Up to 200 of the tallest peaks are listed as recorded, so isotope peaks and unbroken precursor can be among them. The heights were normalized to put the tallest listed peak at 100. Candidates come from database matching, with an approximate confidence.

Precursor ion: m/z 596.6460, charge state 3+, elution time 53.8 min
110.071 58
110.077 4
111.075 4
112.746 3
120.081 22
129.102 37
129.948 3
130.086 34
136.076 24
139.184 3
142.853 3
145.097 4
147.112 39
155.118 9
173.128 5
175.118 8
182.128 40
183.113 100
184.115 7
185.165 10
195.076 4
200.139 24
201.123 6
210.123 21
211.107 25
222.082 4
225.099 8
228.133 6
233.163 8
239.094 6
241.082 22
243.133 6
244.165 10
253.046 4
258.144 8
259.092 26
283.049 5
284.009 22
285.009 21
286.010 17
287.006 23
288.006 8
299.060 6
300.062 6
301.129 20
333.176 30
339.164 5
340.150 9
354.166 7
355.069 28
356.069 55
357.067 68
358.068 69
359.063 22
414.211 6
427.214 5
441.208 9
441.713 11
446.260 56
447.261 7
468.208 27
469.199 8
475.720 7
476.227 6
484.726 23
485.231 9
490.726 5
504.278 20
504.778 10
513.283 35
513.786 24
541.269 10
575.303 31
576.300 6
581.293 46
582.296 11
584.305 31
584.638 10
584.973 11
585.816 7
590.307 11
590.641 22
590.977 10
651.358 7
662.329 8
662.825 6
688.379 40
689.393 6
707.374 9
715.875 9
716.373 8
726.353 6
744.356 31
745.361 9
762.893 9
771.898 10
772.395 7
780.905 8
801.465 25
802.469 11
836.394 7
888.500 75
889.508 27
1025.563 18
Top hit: QVEELYHSLLELGEK via the M+1 peak
Estimated confidence: fairly confident
Next best: none
Modified residues: none
Calculated mass: 1785.9149 Da
Matched intensity: 65%
Protein: Spectrin alpha chain, non-erythrocytic 1 (SPTAN1, Q13813)
Residues: 1068-1082
Species: Homo sapiens
Observed mass: 1786.916 Da (M+1 peak)
Residues the ladder does not order: Q1-V2, L5-Y6, G13-E14
Fragment assignments: H immonium (110.071); H immonium M+1 (111.075); y1-18 (129.102); y1-17 (130.086); Y immonium (136.076); y1 (147.112); SL-28 internal (173.128); SL-18 internal (183.113); SL-18 internal M+1 (184.115); a2 (200.139); SL internal (201.123); b2-18 (210.123); b2-17 (211.107); HS internal (225.099); b2 (228.133); EE-18 internal (241.082); EL internal (243.133); y2-18 (258.144); EE internal (259.092); YH internal (301.129); y3 (333.176); b3-18 (339.164); b3-17 (340.150); LYH internal (414.211); b7-18^2 (441.208); b7-18^2 M+1 (441.713); y4 (446.260); y4 M+1 (447.261); b4-18 (468.208); b4-17 (469.199); b8-18^2 (484.726); b8-18^2 M+1 (485.231); y9-18^2 (504.278); y9-18^2 M+1 (504.778); y9^2 (513.283); y9^2 M+1 (513.786); b9-18^2 (541.269); y5 (575.303); b5-18 (581.293); b5-18 M+1 (582.296); y10-18^2 (585.816); parent-18^3 (590.307); parent-17^3 (590.641); parent-17^3 M+1 (590.977); y11^2 (651.358); b11-18^2 (662.329); b11-18^2 M+1 (662.825); y6 (688.379); y12-17^2 (707.374); y12^2 (715.875); y12^2 M+1 (716.373); b6-18 (744.356); b6-18 M+1 (745.361); y7 (801.465); y7 M+1 (802.469); y8 (888.500); y8 M+1 (889.508); y9 (1025.563)

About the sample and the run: In terms of species, the sample is from Homo sapiens. Digest: trypsin. Fragmented using HCD.